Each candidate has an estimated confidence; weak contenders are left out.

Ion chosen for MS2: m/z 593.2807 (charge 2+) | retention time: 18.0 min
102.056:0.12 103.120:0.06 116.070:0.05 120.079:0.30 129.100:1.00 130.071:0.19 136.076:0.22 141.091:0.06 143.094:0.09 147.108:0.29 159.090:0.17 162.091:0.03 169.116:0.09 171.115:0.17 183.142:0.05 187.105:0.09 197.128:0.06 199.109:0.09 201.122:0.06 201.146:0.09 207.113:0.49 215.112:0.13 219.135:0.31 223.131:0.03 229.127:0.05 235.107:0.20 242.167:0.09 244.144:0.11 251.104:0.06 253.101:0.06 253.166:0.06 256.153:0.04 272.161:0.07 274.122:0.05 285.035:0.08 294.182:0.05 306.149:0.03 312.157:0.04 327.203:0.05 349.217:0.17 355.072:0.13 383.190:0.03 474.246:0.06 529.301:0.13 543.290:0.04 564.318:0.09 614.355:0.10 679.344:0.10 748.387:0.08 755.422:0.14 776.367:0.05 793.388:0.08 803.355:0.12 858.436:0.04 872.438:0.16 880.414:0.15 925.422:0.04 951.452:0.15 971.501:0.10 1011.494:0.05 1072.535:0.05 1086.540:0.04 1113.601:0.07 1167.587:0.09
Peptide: SFASNDGVNFK - 99%
Mods: none
Molecular formula: C52H76N14O18
Calculated monoisotopic mass: 1184.5462 Da
Error: +0.5 ppm
Explained intensity: 22%
Stretches of unproven order: S1-F2, G7-N9, F10-K11
Interpreted peaks: 120.079 is F immonium | 207.113 is a2 | 235.107 is b2 | 294.182 is y2 | 306.149 is b3 | 564.318 is y5 | 679.344 is y6 | 776.367 is y7-NH3 | 793.388 is y7 | 880.414 is y8 | 951.452 is y9

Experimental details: Digestion: trypsin.